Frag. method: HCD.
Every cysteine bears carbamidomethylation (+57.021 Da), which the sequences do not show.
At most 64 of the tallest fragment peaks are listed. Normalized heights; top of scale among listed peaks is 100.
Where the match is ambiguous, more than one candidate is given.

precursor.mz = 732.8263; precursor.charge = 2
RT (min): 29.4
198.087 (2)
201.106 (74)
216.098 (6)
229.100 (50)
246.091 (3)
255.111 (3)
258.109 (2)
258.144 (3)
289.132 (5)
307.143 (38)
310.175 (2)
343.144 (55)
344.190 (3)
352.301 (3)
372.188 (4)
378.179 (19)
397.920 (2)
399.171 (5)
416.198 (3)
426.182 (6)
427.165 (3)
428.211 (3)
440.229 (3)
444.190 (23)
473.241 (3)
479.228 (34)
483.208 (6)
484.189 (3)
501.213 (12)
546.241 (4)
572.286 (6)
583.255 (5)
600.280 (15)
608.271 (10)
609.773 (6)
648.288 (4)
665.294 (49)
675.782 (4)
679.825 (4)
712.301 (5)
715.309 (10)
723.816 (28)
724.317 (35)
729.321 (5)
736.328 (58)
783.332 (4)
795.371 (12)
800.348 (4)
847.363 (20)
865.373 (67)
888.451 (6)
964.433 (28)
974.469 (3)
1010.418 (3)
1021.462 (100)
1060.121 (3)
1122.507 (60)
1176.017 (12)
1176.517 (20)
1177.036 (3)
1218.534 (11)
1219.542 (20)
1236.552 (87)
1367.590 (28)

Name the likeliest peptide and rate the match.
PMNTGVEAGETACK
Probability: 0.99

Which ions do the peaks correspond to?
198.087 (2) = NT-H2O internal
201.106 (74) = a2
216.098 (6) = NT internal
229.100 (50) = b2
246.091 (3) = MN internal
255.111 (3) = ?
258.109 (2) = EAG internal
258.144 (3) = TGV internal
289.132 (5) = y2-H2O
307.143 (38) = y2
310.175 (2) = ?
343.144 (55) = b3
344.190 (3) = ?
352.301 (3) = ?
372.188 (4) = NTGV internal
378.179 (19) = y3
397.920 (2) = ?
399.171 (5) = ?
416.198 (3) = a4
426.182 (6) = b4-H2O
427.165 (3) = b4-NH3
428.211 (3) = ?
440.229 (3) = ?
444.190 (23) = b4
473.241 (3) = ?
479.228 (34) = y4
483.208 (6) = ?
484.189 (3) = b5-NH3
501.213 (12) = b5
546.241 (4) = ?
572.286 (6) = a6
583.255 (5) = b6-NH3
600.280 (15) = b6
608.271 (10) = y5
609.773 (6) = y12-H2O 2+
648.288 (4) = ?
665.294 (49) = y6
675.782 (4) = y13-NH3 2+
679.825 (4) = ?
712.301 (5) = b7-NH3
715.309 (10) = ?
723.816 (28) = precursor-H2O 2+
724.317 (35) = precursor-NH3 2+
729.321 (5) = b7
736.328 (58) = y7
783.332 (4) = b8-NH3
795.371 (12) = ?
800.348 (4) = ?
847.363 (20) = y8-H2O
865.373 (67) = y8
888.451 (6) = ?
964.433 (28) = y9
974.469 (3) = ?
1010.418 (3) = ?
1021.462 (100) = y10
1060.121 (3) = ?
1122.507 (60) = y11
1176.017 (12) = ?
1176.517 (20) = ?
1177.036 (3) = ?
1218.534 (11) = y12-H2O
1219.542 (20) = ?
1236.552 (87) = y12
1367.590 (28) = y13